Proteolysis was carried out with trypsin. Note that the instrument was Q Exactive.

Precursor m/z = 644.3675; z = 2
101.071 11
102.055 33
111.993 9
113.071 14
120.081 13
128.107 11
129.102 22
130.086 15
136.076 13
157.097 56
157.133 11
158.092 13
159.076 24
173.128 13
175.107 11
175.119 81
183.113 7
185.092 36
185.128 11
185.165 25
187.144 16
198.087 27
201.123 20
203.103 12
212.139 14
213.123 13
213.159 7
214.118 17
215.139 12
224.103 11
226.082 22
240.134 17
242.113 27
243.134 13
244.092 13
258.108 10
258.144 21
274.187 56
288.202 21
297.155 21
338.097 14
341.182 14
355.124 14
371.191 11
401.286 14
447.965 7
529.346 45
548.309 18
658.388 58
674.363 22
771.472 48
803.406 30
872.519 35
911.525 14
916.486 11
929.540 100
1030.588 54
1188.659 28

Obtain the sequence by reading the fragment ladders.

Converting the precursor at m/z 644.3675 (2+) to neutral mass gives 1286.720 Da.

Here is the y series, read from the C-terminus and starting from water plus a proton (19.018):
y1 175.119: +156.101 = R
y2 288.202: +113.083 = L/I
y3 401.286: +113.084 = L/I
y4 529.346: +128.060 = Q
y5 658.388: +129.042 = E
y6 771.472: +113.084 = L/I
y7 872.519: +101.047 = T
y8 929.540: +57.021 = G
y9 1030.588: +101.048 = T
y11 1188.659: +158.071 = a gap consistent with A + S, or G + T
Final y -> MH+: 99.07 = V

b series (read from the N-terminus; start 1.007, a proton):
b(n) 157.097: +156.090 = a gap consistent with R, or G + V
b(n) 258.144: +101.047 = T

Between the cleavages of b 157.097 and y 1188.659, by the precursor mass: 57.02 = G

This spectrum was matched to VGTTGTLEQILR, which has a computed mass of 1286.719 Da. The ladders do not distinguish L from I.

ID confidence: 99%
Explained peaks:
101.071 Imm-Q
102.055 Imm-E
129.102 a_2
157.097 b_2
158.092 y_1-NH3
159.076 GT internal
175.107 TT-CO internal
175.119 y_1
185.092 TT-H2O internal
187.144 TL-CO internal
203.103 TT internal
215.139 TL internal
240.134 b_3-H2O
243.134 LE internal
258.108 EQ internal
258.144 b_3
288.202 y_2
341.182 b_4-H2O
371.191 LEQ internal
401.286 y_3
529.346 y_4
658.388 y_5
771.472 y_6
872.519 y_7
911.525 y_8-H2O
929.540 y_8
1030.588 y_9
1188.659 y_11